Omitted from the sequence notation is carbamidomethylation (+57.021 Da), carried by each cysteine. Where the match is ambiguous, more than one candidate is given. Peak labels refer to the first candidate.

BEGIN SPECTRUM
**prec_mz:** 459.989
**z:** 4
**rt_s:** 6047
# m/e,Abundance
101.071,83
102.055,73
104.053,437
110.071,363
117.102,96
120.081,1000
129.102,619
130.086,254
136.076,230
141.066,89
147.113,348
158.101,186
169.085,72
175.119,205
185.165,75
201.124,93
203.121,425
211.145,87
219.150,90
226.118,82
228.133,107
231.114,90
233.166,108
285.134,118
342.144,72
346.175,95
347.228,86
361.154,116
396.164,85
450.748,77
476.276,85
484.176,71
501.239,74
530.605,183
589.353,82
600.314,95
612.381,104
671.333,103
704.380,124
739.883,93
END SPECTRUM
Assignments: 147.113 (y1 +K), 347.228 (y3 +SL), 589.353 (y5 +LE), 704.380 (y6 +D), 739.883 (y12²⁺), 231.114 (b2 +MV), 129.102 (y1-H2O), 130.086 (y1-NH3), 342.144 (b3-NH3), 203.121 (a2), 201.124 (int(SL)), 228.133 (int(VQ)), 285.134 (int(FH)), 101.071 (Imm-Q), 102.055 (Imm-E), 104.053 (Imm-M), 110.071 (Imm-H), 120.081 (Imm-F)
Candidate peptides:
* MVQFHFTNKDLESLK (confident)
Backbone bonds with an ion: 6 of 14; Protein: Mediator of RNA polymerase II transcription subunit 25 (MED25, Q71SY5); Position in protein: 470-484; Organism: Homo sapiens; Order not shown by the fragments: M1-V2, F4-K9, L11-E12, S13-L14

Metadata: The sample is from Homo sapiens. Proteins were cut into peptides with trypsin. Precursors were fragmented using HCD.